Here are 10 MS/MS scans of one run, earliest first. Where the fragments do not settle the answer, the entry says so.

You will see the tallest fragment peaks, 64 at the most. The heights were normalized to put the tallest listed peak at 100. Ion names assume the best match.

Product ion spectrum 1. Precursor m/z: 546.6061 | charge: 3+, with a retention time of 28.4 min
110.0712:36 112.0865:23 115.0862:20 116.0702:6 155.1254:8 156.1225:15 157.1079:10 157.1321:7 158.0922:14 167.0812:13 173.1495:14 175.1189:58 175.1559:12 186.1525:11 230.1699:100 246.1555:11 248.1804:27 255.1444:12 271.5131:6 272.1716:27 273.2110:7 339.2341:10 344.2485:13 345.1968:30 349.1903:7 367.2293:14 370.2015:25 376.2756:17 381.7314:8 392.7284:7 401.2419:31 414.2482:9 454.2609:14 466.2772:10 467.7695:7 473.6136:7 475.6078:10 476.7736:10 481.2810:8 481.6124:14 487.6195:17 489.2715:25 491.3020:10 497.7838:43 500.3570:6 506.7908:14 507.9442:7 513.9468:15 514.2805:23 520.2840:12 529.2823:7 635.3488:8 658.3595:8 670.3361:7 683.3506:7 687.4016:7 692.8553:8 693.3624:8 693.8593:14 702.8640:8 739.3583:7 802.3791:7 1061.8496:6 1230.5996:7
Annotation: 376.2756 (y1 +K[TMT6plex]); 491.3020 (y2 +D); 246.1555 (y2^2+); 401.2419 (y5^2+ +PGR); 367.2293 (b1 +[TMT6plex]-H); 454.2609 (b2 +S); 670.3361 (b4 +SE); 687.4016 (y4-NH3); 392.7284 (y5-NH3^2+); 739.3583 (b5-H3PO4); 339.2341 (a1); 513.9468 (precursor-H3PO4^3+); 110.0712 (H immonium); 112.0865 (R-NH3 immonium); 230.1699 (cleaved tag); 514.2805 (precursor-H3PO4^3+ isotope)
Best match: [TMT6plex]-HSSES[Phospho]PGRDK[TMT6plex]
Estimated confidence: 0.90
Lower-ranked matches: [TMT6plex]-HSS[Phospho]ESPGRDK[TMT6plex] [0.05]
Mods: a TMT 6/10/11-plex tag on the N-terminus, phosphorylation on S5 and a TMT 6/10/11-plex tag on K10
Calculated mass: 1636.7976 Da
Matched intensity: 34%
Neutral mass: 1636.796 Da

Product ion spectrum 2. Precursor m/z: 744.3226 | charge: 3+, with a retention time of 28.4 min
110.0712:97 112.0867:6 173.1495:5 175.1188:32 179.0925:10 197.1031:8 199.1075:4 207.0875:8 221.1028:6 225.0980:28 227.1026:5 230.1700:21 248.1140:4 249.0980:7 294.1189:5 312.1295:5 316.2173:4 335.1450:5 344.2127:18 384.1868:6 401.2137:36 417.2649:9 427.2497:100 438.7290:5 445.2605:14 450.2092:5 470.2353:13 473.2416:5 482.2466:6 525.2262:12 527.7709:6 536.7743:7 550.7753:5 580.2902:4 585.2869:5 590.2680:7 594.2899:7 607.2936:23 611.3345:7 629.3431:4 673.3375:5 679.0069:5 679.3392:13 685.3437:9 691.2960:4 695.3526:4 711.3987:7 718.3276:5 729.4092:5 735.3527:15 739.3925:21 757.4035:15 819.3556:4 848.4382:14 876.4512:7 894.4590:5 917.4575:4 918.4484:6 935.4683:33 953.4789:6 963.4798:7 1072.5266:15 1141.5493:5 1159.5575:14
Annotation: 175.1188 (y1 +R); 401.2137 (y3 +PE); 344.2127 (b1 +[TMT6plex]-N); 525.2262 (b2 +T[Phospho]); 384.1868 (y3-NH3); 470.2353 (y4-H3PO4); 607.2936 (y5-H3PO4); 735.3527 (y6-H3PO4); 848.4382 (y7-H3PO4); 935.4683 (y8-H3PO4); 1072.5266 (y9-H3PO4); 536.7743 (y9-H3PO4^2+); 1159.5575 (y10-H3PO4); 580.2902 (y10-H3PO4^2+); 427.2497 (b2-H3PO4); 611.3345 (b4-H3PO4); 691.2960 (b4-H2O); 739.3925 (b5-H3PO4); 819.3556 (b5-H2O); 876.4512 (b6-H3PO4); 438.7290 (b6-H3PO4^2+); 963.4798 (b7-H3PO4); 482.2466 (b7-H3PO4^2+); 550.7753 (b8-H3PO4^2+); 316.2173 (a1); 594.2899 (a3); 197.1031 (int(HS-CO)); 199.1075 (int(PE-CO)); 207.0875 (int(HS-H2O)); 225.0980 (int(HS)); 227.1026 (int(PE)); 294.1189 (int(SHS-H2O)); 312.1295 (int(SHS)); 450.2092 (int(PSQH)); 110.0712 (H immonium); 112.0867 (R-NH3 immonium); 230.1700 (cleaved tag)
Best match: [TMT6plex]-NT[Phospho]PSQHSHSIQHS[Phospho]PER
Estimated confidence: 0.75
Lower-ranked matches: [TMT6plex]-NTPS[Phospho]QHSHSIQHS[Phospho]PER [0.15]; [TMT6plex]-NTPSQHS[Phospho]HSIQHS[Phospho]PER [0.05]
Neutral mass: 2229.946 Da

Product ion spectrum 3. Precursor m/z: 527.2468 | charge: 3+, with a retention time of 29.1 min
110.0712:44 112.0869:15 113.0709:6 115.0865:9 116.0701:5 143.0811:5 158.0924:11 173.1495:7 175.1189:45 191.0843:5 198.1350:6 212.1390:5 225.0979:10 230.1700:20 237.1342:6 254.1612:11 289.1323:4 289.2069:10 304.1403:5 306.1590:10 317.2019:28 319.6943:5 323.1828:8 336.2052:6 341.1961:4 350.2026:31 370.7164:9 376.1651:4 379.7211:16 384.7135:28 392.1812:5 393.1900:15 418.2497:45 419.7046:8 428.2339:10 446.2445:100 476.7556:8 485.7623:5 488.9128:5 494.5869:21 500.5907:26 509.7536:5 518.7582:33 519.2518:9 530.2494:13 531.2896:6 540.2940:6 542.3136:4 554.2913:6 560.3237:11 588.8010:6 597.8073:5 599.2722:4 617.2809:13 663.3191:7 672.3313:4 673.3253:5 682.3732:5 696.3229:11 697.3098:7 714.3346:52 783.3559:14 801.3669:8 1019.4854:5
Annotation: 175.1189 (y1 +R); 306.1590 (y2 +M); 393.1900 (y3 +S); 530.2494 (y4 +H); 617.2809 (y5 +S); 714.3346 (y6 +P); 317.2019 (b1 +[TMT6plex]-S); 446.2445 (b2 +E); 350.2026 (b4^2+ +PR); 158.0924 (y1-NH3); 289.1323 (y2-NH3); 376.1651 (y3-NH3); 599.2722 (y5-H2O); 696.3229 (y6-H2O); 697.3098 (y6-NH3); 783.3559 (y7-H3PO4); 392.1812 (y7-H3PO4^2+); 518.7582 (y9-H3PO4^2+); 428.2339 (b2-H2O); 682.3732 (b4-NH3); 341.1961 (b4-H2O^2+); 384.7135 (b5-H3PO4^2+); 476.7556 (b7-H3PO4^2+); 588.8010 (b9-H3PO4^2+); 289.2069 (a1); 418.2497 (a2); 494.5869 (precursor-H3PO4^3+); 225.0979 (int(SH)); 254.1612 (int(PR)); 110.0712 (H immonium); 112.0869 (R-NH3 immonium); 230.1700 (cleaved tag)
Best match: [TMT6plex]-SEPRS[Phospho]PSHSMR
Estimated confidence: 0.99
Mods: a TMT 6/10/11-plex tag on the N-terminus and phosphorylation on S5
Calculated mass: 1578.7177 Da
Matched intensity: 74%
Neutral mass: 1578.719 Da

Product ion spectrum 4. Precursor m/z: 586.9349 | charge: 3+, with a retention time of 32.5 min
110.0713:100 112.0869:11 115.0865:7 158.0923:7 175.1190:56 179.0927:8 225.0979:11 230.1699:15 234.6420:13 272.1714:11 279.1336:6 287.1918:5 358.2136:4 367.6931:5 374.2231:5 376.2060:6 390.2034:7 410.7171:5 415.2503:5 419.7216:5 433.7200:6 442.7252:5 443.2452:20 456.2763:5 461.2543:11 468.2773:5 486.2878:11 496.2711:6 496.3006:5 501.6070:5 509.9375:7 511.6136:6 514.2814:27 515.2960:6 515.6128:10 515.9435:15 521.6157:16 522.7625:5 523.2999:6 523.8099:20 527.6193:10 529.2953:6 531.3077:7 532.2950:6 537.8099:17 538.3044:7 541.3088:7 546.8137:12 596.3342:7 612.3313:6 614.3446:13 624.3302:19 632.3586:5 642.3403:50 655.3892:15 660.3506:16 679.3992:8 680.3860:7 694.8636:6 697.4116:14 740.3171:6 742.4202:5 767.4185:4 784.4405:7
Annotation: 175.1190 (y1 +R); 287.1918 (b1 +[TMT6plex]-G); 374.2231 (b2 +S); 740.3171 (b5 +S[Phospho]AQ); 158.0923 (y1-NH3); 697.4116 (y6-H3PO4); 784.4405 (y7-H3PO4); 461.2543 (y8-H3PO4^2+); 443.2452 (b3-H3PO4); 514.2814 (b4-H3PO4); 642.3403 (b5-H3PO4); 390.2034 (b6-H3PO4^2+); 433.7200 (b7-H3PO4^2+); 225.0979 (int(HS)); 110.0713 (H immonium); 112.0869 (R-NH3 immonium); 230.1699 (cleaved tag)
Best match: [TMT6plex]-GSS[Phospho]AQHSPSS[Phospho]LRR
Estimated confidence: 0.35
Lower-ranked matches: [TMT6plex]-GSS[Phospho]AQHSPS[Phospho]SLRR [0.25]; [TMT6plex]-GSS[Phospho]AQHS[Phospho]PSSLRR [0.20]; [TMT6plex]-GSSAQHS[Phospho]PSS[Phospho]LRR [0.10]
Neutral mass: 1757.783 Da

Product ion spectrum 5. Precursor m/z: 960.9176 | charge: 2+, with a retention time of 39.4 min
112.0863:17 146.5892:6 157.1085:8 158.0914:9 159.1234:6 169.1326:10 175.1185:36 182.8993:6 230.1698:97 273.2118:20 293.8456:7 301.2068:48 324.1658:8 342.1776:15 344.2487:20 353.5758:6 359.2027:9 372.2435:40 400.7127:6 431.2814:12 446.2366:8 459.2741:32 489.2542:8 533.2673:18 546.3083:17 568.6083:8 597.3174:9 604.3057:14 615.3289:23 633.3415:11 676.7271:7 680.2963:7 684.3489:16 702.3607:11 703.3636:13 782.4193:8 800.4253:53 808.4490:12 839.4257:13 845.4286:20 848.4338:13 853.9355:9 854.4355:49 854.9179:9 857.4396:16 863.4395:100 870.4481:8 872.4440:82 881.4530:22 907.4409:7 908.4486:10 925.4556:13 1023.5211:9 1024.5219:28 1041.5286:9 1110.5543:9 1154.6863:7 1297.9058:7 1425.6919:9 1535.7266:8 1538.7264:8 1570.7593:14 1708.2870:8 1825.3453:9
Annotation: 175.1185 (y1 +R); 359.2027 (y3 +PS); 446.2366 (y4 +S); 533.2673 (y5 +S); 604.3057 (y6 +A); 800.4253 (y8 +PV); 400.7127 (y8^2+); 301.2068 (b1 +[TMT6plex]-A); 372.2435 (b2 +A); 459.2741 (b3 +S); 546.3083 (b4 +S); 633.3415 (b5 +S); 157.1085 (y1-H2O); 158.0914 (y1-NH3); 342.1776 (y3-NH3); 782.4193 (y8-H2O); 1023.5211 (y11-H3PO4); 615.3289 (b5-H2O); 702.3607 (b6-H3PO4); 273.2118 (a1); 344.2487 (a2); 431.2814 (a3); 112.0863 (R-NH3 immonium); 230.1698 (cleaved tag)
Best match: [TMT6plex]-AASSSS[Phospho]PGS[Phospho]PVASSPSR
Estimated confidence: 0.60
Lower-ranked matches: [TMT6plex]-AASSS[Phospho]SPGS[Phospho]PVASSPSR [0.30]; [TMT6plex]-AASSS[Phospho]S[Phospho]PGSPVASSPSR [0.10]
Neutral mass: 1919.821 Da

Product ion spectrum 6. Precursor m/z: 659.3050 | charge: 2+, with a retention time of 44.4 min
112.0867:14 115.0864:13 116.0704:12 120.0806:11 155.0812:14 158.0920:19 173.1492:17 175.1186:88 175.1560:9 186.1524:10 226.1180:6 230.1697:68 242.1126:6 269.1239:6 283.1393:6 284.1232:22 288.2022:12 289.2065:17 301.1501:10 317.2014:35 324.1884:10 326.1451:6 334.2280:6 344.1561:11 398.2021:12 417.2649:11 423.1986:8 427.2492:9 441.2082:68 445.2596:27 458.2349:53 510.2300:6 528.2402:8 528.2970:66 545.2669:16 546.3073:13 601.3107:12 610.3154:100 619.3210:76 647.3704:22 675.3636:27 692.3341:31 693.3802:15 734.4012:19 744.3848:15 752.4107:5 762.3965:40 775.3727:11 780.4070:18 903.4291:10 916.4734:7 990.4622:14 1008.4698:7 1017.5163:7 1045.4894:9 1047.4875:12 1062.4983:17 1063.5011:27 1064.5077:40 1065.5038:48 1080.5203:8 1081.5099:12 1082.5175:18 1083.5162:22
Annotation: 175.1186 (y1 +R); 458.2349 (y4 +PGE); 545.2669 (y5 +S); 692.3341 (y6 +F); 317.2014 (b1 +[TMT6plex]-S); 445.2596 (b2 +Q); 158.0920 (y1-NH3); 344.1561 (y3-NH3); 441.2082 (y4-NH3); 528.2402 (y5-NH3); 775.3727 (y7-H3PO4); 903.4291 (y8-H3PO4); 427.2492 (b2-H2O); 528.2970 (b3-H3PO4); 675.3636 (b4-H3PO4); 762.3965 (b5-H3PO4); 916.4734 (b7-H3PO4); 289.2065 (a1); 417.2649 (a2); 610.3154 (precursor-H3PO4^2+); 155.0812 (int(PG)); 242.1126 (int(SPG)); 284.1232 (int(PGE)); 112.0867 (R-NH3 immonium); 120.0806 (F immonium); 230.1697 (cleaved tag)
Best match: [TMT6plex]-SQT[Phospho]FSPGER
Estimated confidence: 0.85
Lower-ranked matches: [TMT6plex]-SQTFS[Phospho]PGER [0.10]
Mods: a TMT 6/10/11-plex tag on the N-terminus and phosphorylation on T3
Calculated mass: 1316.5965 Da
Matched intensity: 57%
Neutral mass: 1316.595 Da

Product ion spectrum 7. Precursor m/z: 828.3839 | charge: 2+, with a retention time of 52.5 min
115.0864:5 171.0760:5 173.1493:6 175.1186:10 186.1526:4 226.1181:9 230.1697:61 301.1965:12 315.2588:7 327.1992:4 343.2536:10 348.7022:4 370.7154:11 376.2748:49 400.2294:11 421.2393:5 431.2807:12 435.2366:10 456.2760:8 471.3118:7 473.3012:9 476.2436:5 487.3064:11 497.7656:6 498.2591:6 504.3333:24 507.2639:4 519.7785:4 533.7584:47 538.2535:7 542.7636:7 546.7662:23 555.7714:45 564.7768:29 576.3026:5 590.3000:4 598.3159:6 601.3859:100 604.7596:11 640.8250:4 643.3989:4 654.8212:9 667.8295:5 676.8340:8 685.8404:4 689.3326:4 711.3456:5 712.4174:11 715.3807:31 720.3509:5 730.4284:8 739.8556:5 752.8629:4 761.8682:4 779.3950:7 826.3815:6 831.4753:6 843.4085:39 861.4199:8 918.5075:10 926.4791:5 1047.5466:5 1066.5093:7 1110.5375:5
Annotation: 175.1186 (y1 +R); 400.2294 (y3 +PQ); 343.2536 (b1 +[TMT6plex]-L); 471.3118 (b2 +Q); 715.3807 (b4 +ED); 926.4791 (b6 +PN); 843.4085 (y7-H3PO4); 315.2588 (a1); 779.3950 (precursor-H3PO4^2+); 230.1697 (cleaved tag)
Best match: [TMT6plex]-LQEDPNYS[Phospho]PQR
Estimated confidence: 0.99
Mods: a TMT 6/10/11-plex tag on the N-terminus and phosphorylation on S8
Calculated mass: 1654.7555 Da
Matched intensity: 23%
Neutral mass: 1654.753 Da

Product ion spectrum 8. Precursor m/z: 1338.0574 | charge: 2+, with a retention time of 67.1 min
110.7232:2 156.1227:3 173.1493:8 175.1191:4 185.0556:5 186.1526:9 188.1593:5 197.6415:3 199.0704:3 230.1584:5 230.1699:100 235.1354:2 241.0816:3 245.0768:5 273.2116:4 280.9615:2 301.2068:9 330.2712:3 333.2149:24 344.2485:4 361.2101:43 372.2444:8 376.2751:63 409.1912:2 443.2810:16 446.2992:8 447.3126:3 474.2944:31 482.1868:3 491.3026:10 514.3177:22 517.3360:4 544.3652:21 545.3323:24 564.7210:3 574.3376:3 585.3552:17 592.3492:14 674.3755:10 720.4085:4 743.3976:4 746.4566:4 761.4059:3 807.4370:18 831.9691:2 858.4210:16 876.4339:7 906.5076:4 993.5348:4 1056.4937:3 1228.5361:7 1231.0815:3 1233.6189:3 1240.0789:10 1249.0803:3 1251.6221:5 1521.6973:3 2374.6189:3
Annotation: 376.2751 (y1 +K[TMT6plex]); 491.3026 (y2 +D); 592.3492 (y3 +T); 720.4085 (y4 +Q); 807.4370 (y5 +S); 906.5076 (y6 +V); 993.5348 (y7 +S); 1251.6221 (y9 +EE); 361.2101 (b1 +[TMT6plex]-M); 474.2944 (b2 +L); 545.3323 (b3 +A); 674.3755 (b4 +E); 574.3376 (y3-H2O); 1233.6189 (y9-H2O); 743.3976 (b5-H3PO4); 858.4210 (b6-H3PO4); 333.2149 (a1); 446.2992 (a2); 517.3360 (a3); 245.0768 (int(DE)); 230.1699 (cleaved tag)
Best match: [TMT6plex]-MLAES[Phospho]DES[Phospho]GDEESVSQTDK[TMT6plex]
Estimated confidence: 0.70
Lower-ranked matches: [TMT6plex]-MLAESDES[Phospho]GDEES[Phospho]VSQTDK[TMT6plex] [0.25]
Neutral mass: 2674.100 Da

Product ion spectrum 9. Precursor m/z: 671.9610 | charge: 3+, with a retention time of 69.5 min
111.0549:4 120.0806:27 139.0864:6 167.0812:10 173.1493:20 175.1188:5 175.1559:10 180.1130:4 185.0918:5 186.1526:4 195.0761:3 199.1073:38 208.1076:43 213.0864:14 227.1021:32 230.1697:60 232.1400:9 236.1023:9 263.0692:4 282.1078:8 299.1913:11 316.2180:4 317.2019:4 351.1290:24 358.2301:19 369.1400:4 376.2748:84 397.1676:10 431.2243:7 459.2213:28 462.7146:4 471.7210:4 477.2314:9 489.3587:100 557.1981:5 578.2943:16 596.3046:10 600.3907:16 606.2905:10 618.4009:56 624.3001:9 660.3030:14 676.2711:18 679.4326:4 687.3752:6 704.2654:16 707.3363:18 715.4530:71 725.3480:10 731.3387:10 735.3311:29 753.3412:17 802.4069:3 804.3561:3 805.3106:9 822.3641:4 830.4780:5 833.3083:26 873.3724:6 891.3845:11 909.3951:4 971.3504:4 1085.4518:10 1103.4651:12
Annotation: 376.2748 (y1 +K[TMT6plex]); 489.3587 (y2 +L); 618.4009 (y3 +E); 715.4530 (y4 +P); 358.2301 (y4^2+); 830.4780 (y5 +D); 397.1676 (b1 +[TMT6plex]-S[Phospho]); 557.1981 (b2 +C[Carbamidomethyl]); 704.2654 (b3 +F); 833.3083 (b4 +E); 600.3907 (y3-H2O); 459.2213 (b2-H3PO4); 606.2905 (b3-H3PO4); 735.3311 (b4-H3PO4); 822.3641 (b5-H3PO4); 676.2711 (a3); 805.3106 (a4); 185.0918 (int(PD-CO)); 199.1073 (int(PE-CO)); 213.0864 (int(PD)); 227.1021 (int(PE)); 120.0806 (F immonium); 230.1697 (cleaved tag)
Best match: [TMT6plex]-S[Phospho]C[Carbamidomethyl]FESS[Phospho]PDPELK[TMT6plex]
Estimated confidence: 0.90
Mods: a TMT 6/10/11-plex tag on the N-terminus, phosphorylation on S1, carbamidomethylation on C2, phosphorylation on S6 and a TMT 6/10/11-plex tag on K12
Calculated mass: 2012.8609 Da
Matched intensity: 64%
Neutral mass: 2012.861 Da

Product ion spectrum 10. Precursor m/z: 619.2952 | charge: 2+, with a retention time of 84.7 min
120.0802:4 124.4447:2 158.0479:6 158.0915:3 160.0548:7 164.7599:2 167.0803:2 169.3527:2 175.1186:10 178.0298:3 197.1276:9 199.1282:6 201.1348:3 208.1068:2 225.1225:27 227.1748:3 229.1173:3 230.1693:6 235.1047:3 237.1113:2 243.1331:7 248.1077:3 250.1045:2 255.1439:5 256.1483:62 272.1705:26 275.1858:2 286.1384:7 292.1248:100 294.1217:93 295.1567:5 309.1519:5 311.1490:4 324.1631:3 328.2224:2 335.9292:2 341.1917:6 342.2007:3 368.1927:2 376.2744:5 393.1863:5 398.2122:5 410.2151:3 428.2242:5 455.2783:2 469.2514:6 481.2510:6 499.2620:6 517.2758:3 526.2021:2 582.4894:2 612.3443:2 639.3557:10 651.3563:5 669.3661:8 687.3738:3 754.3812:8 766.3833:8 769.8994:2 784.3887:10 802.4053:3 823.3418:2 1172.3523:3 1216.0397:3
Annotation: 175.1186 (y1 +R); 272.1705 (y2 +P); 526.2021 (y4 +SS[Phospho]); 243.1331 (b2 +[Acetyl]-SL); 158.0915 (y1-NH3); 255.1439 (y2-NH3); 341.1917 (y3-H3PO4); 428.2242 (y4-H3PO4); 499.2620 (y5-H3PO4); 612.3443 (y6-H3PO4); 669.3661 (y7-H3PO4); 784.3887 (y8-H3PO4); 225.1225 (b2-H2O); 328.2224 (a3); 286.1384 (int(LDG)); 342.2007 (int(LLD))
Best match: [Acetyl]-SLLDGLASS[Phospho]PR
Estimated confidence: 0.95
Mods: acetylation on the N-terminus and phosphorylation on S9
Calculated mass: 1236.5751 Da
Matched intensity: 23%
Neutral mass: 1236.576 Da

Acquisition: The analysed material came from Homo sapiens. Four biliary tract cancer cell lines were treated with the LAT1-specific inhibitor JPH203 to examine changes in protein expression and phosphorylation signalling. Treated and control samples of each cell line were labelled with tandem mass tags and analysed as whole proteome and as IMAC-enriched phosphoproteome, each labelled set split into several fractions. Sample conditions: strain: KKU-055; material: biliary tract cancer cells; extract: IMAC phosphopeptide enrichment. Digestion enzyme: trypsin. Which instrument? Q Exactive.